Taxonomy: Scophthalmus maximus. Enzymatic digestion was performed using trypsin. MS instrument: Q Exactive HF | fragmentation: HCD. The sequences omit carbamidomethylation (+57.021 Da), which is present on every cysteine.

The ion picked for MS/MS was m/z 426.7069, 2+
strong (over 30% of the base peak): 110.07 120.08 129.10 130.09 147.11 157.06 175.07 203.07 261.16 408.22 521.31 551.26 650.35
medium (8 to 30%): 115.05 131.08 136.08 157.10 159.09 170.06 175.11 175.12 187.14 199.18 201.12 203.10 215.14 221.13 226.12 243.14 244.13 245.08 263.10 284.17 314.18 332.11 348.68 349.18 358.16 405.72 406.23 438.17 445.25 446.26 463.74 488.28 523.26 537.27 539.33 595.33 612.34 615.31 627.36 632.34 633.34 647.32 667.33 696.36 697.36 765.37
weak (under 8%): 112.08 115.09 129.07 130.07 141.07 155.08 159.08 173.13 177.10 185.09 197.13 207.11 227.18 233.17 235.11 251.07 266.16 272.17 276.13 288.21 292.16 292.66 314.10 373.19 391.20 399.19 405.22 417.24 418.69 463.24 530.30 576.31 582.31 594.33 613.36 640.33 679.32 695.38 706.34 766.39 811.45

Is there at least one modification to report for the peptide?
No, none to report.

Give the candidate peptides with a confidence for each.
#1 SDELFNK (confidence 99%)

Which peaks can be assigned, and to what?
147.11 -> y1+, 261.16 -> y2+, 408.22 -> y3+, 521.31 -> y4+, 650.35 -> y5+, 203.07 -> b2+, 332.11 -> b3+, 129.10 -> y1-H2O+, 130.09 -> y1-NH3+, 244.13 -> y2-NH3+, 391.20 -> y3-NH3+, 632.34 -> y5-H2O+, 314.10 -> b3-H2O+, 175.07 -> a2+, 358.16 -> int DEL, 120.08 -> immonium F

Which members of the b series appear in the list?
b2 and b3.